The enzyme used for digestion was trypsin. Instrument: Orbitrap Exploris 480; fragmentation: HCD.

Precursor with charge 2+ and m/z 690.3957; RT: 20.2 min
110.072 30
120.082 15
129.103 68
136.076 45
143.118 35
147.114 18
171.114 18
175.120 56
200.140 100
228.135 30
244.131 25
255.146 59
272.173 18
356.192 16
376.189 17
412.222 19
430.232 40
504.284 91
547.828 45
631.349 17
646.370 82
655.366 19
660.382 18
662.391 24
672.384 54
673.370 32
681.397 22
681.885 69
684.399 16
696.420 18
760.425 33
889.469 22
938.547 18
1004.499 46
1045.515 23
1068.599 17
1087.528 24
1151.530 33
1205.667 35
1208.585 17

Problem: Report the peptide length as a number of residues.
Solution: It contains 12 residues.

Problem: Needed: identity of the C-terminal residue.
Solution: The residue is arginine (R).

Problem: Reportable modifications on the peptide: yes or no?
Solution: No, none.

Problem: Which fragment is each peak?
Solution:
imm H	110.072
a2	143.118
b2	171.114
y1	175.120
y9²⁺	547.828
parent-NH3²⁺	681.885
y6	696.420
y8	938.547
b11	1205.667

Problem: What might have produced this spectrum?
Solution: VADRLESLALHR
Certainty: almost certain
Close rivals: -
Probable second peptide in the scan: NIM(+15.99)DEATDVAGVK [z=2] - y1 147.114, b2 228.135, y8 760.425, y9 889.469, y10 1004.499, y11 1151.530